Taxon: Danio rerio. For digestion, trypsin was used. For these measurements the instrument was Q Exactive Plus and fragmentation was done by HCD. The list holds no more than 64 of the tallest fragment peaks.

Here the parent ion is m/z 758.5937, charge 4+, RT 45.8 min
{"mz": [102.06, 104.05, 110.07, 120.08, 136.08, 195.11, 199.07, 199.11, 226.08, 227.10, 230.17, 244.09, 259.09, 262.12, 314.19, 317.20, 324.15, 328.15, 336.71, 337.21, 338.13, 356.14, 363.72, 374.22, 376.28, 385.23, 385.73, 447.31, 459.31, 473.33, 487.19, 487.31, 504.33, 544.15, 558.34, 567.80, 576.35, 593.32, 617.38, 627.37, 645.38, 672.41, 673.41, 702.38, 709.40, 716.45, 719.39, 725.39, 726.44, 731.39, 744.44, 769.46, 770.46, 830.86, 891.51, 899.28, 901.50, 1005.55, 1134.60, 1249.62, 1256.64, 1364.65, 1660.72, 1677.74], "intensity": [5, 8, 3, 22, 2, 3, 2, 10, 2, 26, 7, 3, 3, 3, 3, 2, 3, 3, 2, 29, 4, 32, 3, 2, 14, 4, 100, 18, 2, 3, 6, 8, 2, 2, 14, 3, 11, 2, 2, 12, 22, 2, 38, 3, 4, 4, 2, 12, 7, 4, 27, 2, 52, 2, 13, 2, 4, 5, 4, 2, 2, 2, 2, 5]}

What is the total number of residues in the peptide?
Residues: 23.

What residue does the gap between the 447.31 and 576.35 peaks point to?
The residue mass of glutamate (E) is 129.04, which matches the gap of 129.04.

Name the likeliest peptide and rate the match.
1. (+229.16)-SGLASVFNEDDDS(+79.97)EPEEMPPEAK(+229.16) (almost certain, 99%)

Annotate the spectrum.
y5^2 385.73; y5 770.46; y4 673.41; EPE internal 356.14; y4^2 337.21; b6 744.44; EP internal 227.10; b5 645.38; imm. F 120.08; y2 447.31; b4 558.34; y1 376.28; b7 891.51; b5-H2O 627.37; y3 576.35; EP-CO internal 199.11; imm. M 104.05; b3 487.31; b6-H2O 726.44; cleaved tag 230.17; PEEM internal 487.19; b14-H3PO4 1677.74; b8 1005.55; imm. E 102.06; b9 1134.60; a6 716.45; EPE-H2O internal 338.13; y6 901.50; FN internal 262.12; EE internal 259.09; NE internal 244.09; PP internal 195.11; PPE internal 324.15; b11 1364.65; b10 1249.62; a5 617.38; NE-H2O internal 226.08; b2 374.22; a3 459.31; b1 317.20; y9 1256.64

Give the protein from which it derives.
PEST proteolytic signal-containing nuclear protein (pcnp, B8JKI0), residues 108 to 130.

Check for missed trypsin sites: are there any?
Count: 0.

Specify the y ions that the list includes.
y1, y2, y3, y4, y5, y6 and y9.

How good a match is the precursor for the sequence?
Calculated m/z 758.5937 implies an error of -0.1 ppm.